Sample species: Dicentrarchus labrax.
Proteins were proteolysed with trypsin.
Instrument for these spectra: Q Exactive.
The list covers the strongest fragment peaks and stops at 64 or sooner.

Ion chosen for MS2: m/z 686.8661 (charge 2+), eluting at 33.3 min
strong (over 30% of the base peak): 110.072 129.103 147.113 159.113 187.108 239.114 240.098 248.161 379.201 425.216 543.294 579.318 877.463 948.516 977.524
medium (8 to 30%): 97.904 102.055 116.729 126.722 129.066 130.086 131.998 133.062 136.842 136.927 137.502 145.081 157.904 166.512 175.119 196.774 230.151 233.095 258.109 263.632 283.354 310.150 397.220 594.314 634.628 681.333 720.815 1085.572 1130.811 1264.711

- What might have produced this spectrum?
  SVTHANALTVMTK, secure

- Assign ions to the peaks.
  147.113 is y1, 248.161 is y2, 379.201 is y3, 579.318 is y5, 948.516 is y9, 1085.572 is y10, 543.294 is y10++, 187.108 is b2, 425.216 is b4, 681.333 is b7, 129.103 is y1-H2O, 130.086 is y1-NH3, 230.151 is y2-H2O, 877.463 is b9-H2O, 159.113 is a2, 397.220 is a4, 233.095 is int(MT), 239.114 is int(TH), 310.150 is int(THA), 110.072 is imm H

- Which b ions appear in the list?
  b2, b4 and b7.

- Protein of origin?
  Anion exchange protein (A0A8C4NLS8), residues 735 to 747 (shared; other genes: 8).